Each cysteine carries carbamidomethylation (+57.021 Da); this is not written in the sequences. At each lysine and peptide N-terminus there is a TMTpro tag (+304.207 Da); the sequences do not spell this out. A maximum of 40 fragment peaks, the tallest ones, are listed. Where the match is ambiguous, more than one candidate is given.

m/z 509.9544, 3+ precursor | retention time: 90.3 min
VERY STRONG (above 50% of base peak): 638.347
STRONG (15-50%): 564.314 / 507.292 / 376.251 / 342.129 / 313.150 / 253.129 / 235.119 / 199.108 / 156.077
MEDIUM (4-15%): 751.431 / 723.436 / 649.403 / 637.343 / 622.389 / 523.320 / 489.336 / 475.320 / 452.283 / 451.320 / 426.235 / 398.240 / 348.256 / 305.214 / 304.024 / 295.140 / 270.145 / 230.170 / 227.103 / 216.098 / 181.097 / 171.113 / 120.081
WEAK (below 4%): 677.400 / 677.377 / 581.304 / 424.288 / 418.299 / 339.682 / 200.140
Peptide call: FADIVPTNIPH (firm)
Modified residues: only the fixed ones; Formula: C65[13C]7H111N15[15N]2O19; Monoisotopic mass: 1526.8418 Da; Backbone bonds with an ion: 8 of 10; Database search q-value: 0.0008; Observed mass: 1526.841 Da; Cleavage: one end was not made by the enzyme
Fragment assignments: imm F 120.081, y1 156.077, int. PT-CO 171.113, int. PT-H2O 181.097, int. PT 199.108, int. TN 216.098, y2-H2O 235.119, y2 253.129, int. PTN-H2O 295.140, whole tag 305.214, int. PTN 313.150, y6++ 339.682, a1 424.288, int. PTNI 426.235, b1 452.283, b2 523.320, y5 581.304, b3 638.347, a4 723.436, b4 751.431

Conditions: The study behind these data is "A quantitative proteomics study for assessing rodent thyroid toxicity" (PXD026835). Species sampled: Rattus norvegicus. The sample: strain: Wistar (RjHan:WI), male; material: liver; fraction: 1. Digestion enzyme: trypsin. Acquisition details: instrument Q Exactive HF, fragmentation HCD.